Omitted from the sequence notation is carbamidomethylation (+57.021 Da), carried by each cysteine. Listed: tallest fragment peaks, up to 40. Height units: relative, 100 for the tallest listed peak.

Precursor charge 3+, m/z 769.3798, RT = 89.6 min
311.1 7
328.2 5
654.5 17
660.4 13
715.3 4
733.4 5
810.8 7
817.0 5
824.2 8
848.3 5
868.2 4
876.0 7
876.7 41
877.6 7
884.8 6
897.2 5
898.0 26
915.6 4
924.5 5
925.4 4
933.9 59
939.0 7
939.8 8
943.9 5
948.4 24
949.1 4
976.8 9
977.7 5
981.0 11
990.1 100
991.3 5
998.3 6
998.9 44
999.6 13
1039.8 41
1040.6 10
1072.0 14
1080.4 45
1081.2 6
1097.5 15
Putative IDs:
- IDVINPQTHGIGRNMFTTYE 0.99
PTMs: none
Elemental formula: C101H156N28O32S
Calculated mass: 2305.1161 Da
Species: Schizosaccharomyces pombe
Residues the ladder does not order: P6-M15, F16-T17
Annotation:
ion	m/z
y2+	311.1
y5+	660.4
y15++	876.7
y16++	933.9
y17++	990.1
y18++	1039.8
y19++	1097.5
b3+	328.2
b15++	824.2
b17++	948.4
b18++	998.9
b19++	1080.4
y16-H2O++	924.5
y17-H2O++	981.0
y17-H2O+++	654.5
b17-H2O++	939.0

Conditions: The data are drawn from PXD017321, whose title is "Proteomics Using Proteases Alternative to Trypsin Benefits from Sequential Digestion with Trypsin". The origin of the sample is Schizosaccharomyces pombe OY26. Experimental condition: strain: oy26; material: whole cell lysate; extract: in-gel digest with GluC. Protein digestion was performed with Glu-C. Tandem mass spectra were obtained on LTQ Orbitrap Elite by means of CID fragmentation. Fragments were measured at unit resolution, so match them within 0.5 m/z.